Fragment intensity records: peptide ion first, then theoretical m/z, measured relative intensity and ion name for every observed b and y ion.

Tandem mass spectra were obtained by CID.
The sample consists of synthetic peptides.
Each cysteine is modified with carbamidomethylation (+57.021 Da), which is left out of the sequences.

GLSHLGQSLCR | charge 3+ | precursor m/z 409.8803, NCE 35
<pre>
'171.113','13' = b2
'175.119','1' = y1
'224.620','4' = y3++
'268.136','9' = y4++
'332.166','3' = y5++
'335.150','28' = y2
'347.188','23' = b7++
'360.677','2' = y6++
'390.704','12' = b8++
'395.204','2' = b4
'447.246','8' = b9++
'448.234','19' = y3
'485.748','1' = y8++
'508.288','3' = b5
'529.264','100' = y9++
'535.266','38' = y4
'565.309','4' = b6
'693.368','5' = b7
'780.400','3' = b8
</pre>

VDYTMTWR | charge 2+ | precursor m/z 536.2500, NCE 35
<pre>
'175.119','3' = y1
'215.103','29' = b2
'361.198','17' = y2
'378.166','16' = b3
'429.202','35' = y6++
'462.246','47' = y3
'479.214','21' = b4
'486.716','2' = y7++
'593.286','58' = y4
'610.254','18' = b5
'694.334','53' = y5
'711.302','5' = b6
'857.397','100' = y6
'897.381','3' = b7
'972.424','12' = y7
</pre>

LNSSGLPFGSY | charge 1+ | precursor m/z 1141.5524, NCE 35
<pre>
'473.203','1' = y4
'570.256','100' = y5
'572.304','2' = b6
'683.340','5' = y6
'740.361','3' = y7
'816.425','5' = b8
'827.393','3' = y8
'873.446','2' = b9
'914.425','9' = y9
'960.479','11' = b10
</pre>